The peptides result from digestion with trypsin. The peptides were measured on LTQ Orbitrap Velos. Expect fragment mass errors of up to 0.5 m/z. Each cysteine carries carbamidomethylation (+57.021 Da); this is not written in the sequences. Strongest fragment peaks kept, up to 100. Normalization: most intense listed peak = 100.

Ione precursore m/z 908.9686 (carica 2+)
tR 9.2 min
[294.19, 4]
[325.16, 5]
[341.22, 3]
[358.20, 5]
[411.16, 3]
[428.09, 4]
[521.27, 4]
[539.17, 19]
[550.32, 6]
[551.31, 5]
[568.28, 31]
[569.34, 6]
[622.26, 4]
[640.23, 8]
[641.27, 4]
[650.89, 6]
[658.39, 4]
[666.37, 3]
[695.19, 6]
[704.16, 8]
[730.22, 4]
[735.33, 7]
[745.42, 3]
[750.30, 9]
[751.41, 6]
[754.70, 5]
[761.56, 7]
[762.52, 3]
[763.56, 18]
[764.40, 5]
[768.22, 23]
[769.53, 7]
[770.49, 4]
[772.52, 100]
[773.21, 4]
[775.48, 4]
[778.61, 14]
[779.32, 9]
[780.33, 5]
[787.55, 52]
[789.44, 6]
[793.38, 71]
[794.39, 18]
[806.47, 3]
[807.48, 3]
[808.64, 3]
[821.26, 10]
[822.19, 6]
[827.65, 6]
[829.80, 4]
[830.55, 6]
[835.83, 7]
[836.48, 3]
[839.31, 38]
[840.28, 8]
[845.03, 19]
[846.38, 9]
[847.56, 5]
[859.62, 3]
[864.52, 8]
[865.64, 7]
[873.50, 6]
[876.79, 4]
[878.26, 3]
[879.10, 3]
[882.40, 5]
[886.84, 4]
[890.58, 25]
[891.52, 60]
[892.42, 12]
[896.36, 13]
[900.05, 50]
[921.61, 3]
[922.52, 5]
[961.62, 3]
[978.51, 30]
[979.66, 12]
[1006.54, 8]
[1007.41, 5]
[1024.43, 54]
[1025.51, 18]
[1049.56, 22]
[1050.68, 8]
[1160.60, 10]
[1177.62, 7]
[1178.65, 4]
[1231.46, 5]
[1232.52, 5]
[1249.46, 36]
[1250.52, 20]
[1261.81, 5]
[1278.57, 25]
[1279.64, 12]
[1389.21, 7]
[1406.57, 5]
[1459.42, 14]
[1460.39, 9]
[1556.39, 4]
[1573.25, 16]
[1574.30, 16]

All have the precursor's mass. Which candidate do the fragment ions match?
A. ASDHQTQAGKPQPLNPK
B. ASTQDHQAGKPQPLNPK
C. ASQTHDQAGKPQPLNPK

Option: A; peptide: ASDHQTQAGKPQPLNPK.

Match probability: 99%
Assigned peaks: y3 (358.20), y5 (568.28), y7 (793.38), y8 (921.61), y9 (978.51), y10 (1049.56), y11 (1177.62), y12 (1278.57), y14++ (772.52), y16++ (873.50), b4 (411.16), b5 (539.17), b6 (640.23), b7 (768.22), b8 (839.31), b9 (896.36), b10 (1024.43), b12 (1249.46), b15++ (787.55), y3-NH3 (341.22), y5-H2O (550.32), y7-H2O (775.48), y11-NH3 (1160.60), y14-H2O++ (763.56), b5-H2O (521.27), b6-H2O (622.26), b7-H2O (750.30), b8-H2O (821.26), b9-H2O (878.26), b12-H2O (1231.46), b12-NH3 (1232.52), precursor-H2O++ (900.05), y5 13C (569.34), b6 13C (641.27), y7 13C (794.39), b8 13C (840.28), y9 13C (979.66), b10 13C (1025.51), y10 13C (1050.68), y11 13C (1178.65), b12 13C (1250.52), y12 13C (1279.64)